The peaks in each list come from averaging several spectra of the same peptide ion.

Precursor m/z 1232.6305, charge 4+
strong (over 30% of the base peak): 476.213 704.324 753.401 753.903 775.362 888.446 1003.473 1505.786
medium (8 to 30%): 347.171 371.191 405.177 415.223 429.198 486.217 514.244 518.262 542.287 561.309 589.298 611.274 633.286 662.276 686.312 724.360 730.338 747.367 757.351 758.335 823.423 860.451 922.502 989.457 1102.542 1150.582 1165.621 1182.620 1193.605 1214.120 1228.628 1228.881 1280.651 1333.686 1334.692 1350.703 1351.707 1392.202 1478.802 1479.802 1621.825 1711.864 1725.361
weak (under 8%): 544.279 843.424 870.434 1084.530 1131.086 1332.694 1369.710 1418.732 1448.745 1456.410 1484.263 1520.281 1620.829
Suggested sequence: SDVLFNFNKATLKPEGQAALDQLYSQLSN[+0.9840]LDPKDGSVVVLGYTDR
Conf.: probable
Molecular formula: C219H344N56O73 | Monoisotopic mass: 4926.4927 Da | Bonds covered: 17 of 44 | Protein's organism: Escherichia coli | Order not fixed by the main ion series: S1-L4, F5-F7, N8-L12, P14-A18, Q22-L23, S25-L30, P32-K33, G35-V37, G41-R45
Matched peaks: int(AALD) 371.191; b4 415.223; b5-H2O 544.279; y5 611.274; y6 724.360; y14^2 753.401; y14^2+i 753.903; b7 823.423; y8 922.502; y32^3 1150.582; y11 1165.621; y22^2 1214.120; y12 1280.651; b24^2 1332.694; b12-NH3 1333.686; y24^2 1334.692; b12 1350.703; b12+i 1351.707; y25^2 1392.202; y26^2 1448.745; b13 1478.802; b13+i 1479.802; y27^2 1484.263; y14 1505.786; y15 1620.829; y15+i 1621.825; b31^2 1711.864; y32^2 1725.361

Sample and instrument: The sample was prepared from Escherichia coli. Fragmentation was done with HCD.